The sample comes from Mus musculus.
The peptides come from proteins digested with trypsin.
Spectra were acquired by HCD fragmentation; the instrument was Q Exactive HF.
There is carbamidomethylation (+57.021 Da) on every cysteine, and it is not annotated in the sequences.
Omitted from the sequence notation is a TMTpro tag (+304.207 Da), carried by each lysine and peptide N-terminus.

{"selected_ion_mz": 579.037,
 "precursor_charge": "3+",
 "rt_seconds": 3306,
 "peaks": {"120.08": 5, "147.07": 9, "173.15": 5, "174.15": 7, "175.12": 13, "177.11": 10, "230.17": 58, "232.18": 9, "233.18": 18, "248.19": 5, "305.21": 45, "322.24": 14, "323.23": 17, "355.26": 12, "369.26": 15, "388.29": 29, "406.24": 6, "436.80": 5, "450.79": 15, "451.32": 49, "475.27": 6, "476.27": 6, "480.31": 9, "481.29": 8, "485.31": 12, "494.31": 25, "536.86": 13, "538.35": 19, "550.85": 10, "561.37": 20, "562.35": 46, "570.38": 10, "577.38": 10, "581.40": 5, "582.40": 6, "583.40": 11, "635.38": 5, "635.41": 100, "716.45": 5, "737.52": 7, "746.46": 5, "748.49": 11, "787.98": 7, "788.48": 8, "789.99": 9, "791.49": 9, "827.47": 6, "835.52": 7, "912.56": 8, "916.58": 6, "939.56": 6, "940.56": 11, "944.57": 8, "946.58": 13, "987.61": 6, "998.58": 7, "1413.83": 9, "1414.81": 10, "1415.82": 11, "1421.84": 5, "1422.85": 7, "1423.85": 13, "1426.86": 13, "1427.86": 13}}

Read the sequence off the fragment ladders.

The precursor sits at m/z 579.037 with charge 3+, so the neutral mass is 1734.089 Da.

y ladder (C-terminus first), start = water + proton (19.018):
y1 451.32: +432.30 = K(+304.21)
y2 538.35: +87.03 = S
y3 635.41: +97.06 = P
y4 748.49: +113.08 = L/I
y5 835.52: +87.03 = S
y6 998.58: +163.06 = Y
From the last y ion up to MH+: 736.52 = K(+304.21) with the terminal +304.21

b-ion series, N-terminus onward, starting at 1.007 (a proton):
b1 737.52: +736.51 = K(+304.21) with the terminal +304.21
b3 987.61: +250.09 = a mass that would fit S + Y

Match = KYSLPSK, mass (calc.) = 1734.086 Da. The ladders do not distinguish L from I.

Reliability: 0.99
Interpreted peaks:
305.21 → whole tag
369.26 → b1++
450.79 → b2++
451.32 → y1
485.31 → b3-H2O++
494.31 → b3++
538.35 → y2
550.85 → b4++
635.41 → y3
737.52 → b1
748.49 → y4
835.52 → y5
987.61 → b3
998.58 → y6